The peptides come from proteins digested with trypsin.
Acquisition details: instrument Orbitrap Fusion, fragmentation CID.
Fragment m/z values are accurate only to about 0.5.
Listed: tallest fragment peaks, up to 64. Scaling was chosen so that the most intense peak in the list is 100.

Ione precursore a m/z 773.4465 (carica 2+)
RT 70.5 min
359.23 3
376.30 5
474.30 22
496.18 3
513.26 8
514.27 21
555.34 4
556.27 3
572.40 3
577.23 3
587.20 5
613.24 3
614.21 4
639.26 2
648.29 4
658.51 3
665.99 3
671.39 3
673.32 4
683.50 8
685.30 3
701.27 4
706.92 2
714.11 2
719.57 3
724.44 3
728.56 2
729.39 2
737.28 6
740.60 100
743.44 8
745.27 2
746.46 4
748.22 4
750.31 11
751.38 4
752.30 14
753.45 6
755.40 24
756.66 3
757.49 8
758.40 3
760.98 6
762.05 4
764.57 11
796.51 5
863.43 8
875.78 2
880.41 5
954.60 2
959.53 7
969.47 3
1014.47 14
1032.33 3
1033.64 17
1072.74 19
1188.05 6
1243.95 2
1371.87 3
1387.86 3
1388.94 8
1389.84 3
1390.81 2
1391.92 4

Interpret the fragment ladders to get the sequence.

For the precursor at m/z 773.4465 in charge state 2+, the neutral mass is 1544.878 Da.

Here is the y series, read from the C-terminus and starting from water plus a proton (19.018):
y 513.26: +494.24 = a gap consistent with H + K(+229.16)
y 683.50: +170.24 = a gap consistent with A + V, or G + L/I
y 796.51: +113.01 = L/I
y 959.53: +163.02 = Y
y 1072.74: +113.21 = L/I
Gap from the last y ion to MH+: 473.15 = a gap consistent with D + E, or F + P, or L/I + M, or M(+15.99) + P, after taking off the terminal +229.16

b-ion ladder, read starting at the N-terminus, from a single proton (1.007):
b1 359.23: +358.22 = E with the terminal +229.16
b2 474.30: +115.07 = D
b3 587.20: +112.90 = L/I
b4 750.31: +163.11 = Y
b5 863.43: +113.12 = L/I
b 1033.64: +170.21 = a gap consistent with A + V, or G + L/I
b 1371.87: +338.23 = a stretch that the mass alone does not identify
MH+ less water exceeds the last b ion by 156.01, corresponding to R

Sequence with mass gaps: (+229.16)-EDLYL[170.21 Da][338.23 Da]R. Any L could be I.

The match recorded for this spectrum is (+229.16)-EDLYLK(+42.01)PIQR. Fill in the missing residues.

Gap 170.21 -> K(+42.01) (170.106)
Gap 338.23 -> PIQ (338.195)
The peptide's calculated mass is 1544.877 Da.

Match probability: 99%
Annotation:
359.23,b1
474.30,b2
513.26,y4
587.20,b3
683.50,y5
750.31,b4
751.38,b4 isotope
764.57,prec-H2O²⁺
796.51,y6
863.43,b5
959.53,y7
1033.64,b6
1072.74,y8
1371.87,b9